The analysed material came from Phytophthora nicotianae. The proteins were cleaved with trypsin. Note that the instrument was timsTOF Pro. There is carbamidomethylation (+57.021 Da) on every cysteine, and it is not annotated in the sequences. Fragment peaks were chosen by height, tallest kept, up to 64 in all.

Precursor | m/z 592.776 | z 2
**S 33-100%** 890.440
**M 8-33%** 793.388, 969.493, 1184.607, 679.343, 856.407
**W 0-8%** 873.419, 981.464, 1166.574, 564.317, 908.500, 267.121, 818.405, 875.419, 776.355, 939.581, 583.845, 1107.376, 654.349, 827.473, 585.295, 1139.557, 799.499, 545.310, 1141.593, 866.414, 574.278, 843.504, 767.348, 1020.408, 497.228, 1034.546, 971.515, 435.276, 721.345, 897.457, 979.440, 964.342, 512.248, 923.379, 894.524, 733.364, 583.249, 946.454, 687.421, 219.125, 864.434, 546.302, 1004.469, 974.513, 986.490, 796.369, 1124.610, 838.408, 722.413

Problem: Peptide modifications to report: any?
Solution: Nope.

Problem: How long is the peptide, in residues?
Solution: It contains 9 residues.

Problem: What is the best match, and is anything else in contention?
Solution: YMPNDELFR
Confidence: 0.99

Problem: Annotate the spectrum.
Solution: 267.12 is a2, 435.28 is y3, 546.30 is y4-H2O, 564.32 is y4, 679.34 is y5, 776.36 is y6-NH3, 793.39 is y6, 873.42 is y7-NH3, 890.44 is y7

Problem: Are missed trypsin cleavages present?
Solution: No, none.

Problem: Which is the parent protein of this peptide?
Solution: Citrate synthase (AM587_10011807, A0A0W8CZZ2), residues 366 to 374; number of other genes with the same peptide: 1.

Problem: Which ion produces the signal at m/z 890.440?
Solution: At m/z 890.440: y7, corresponding to the last 7 residues (PNDELFR), charge 1+.

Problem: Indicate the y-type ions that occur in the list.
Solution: y3, y4, y5, y6 and y7.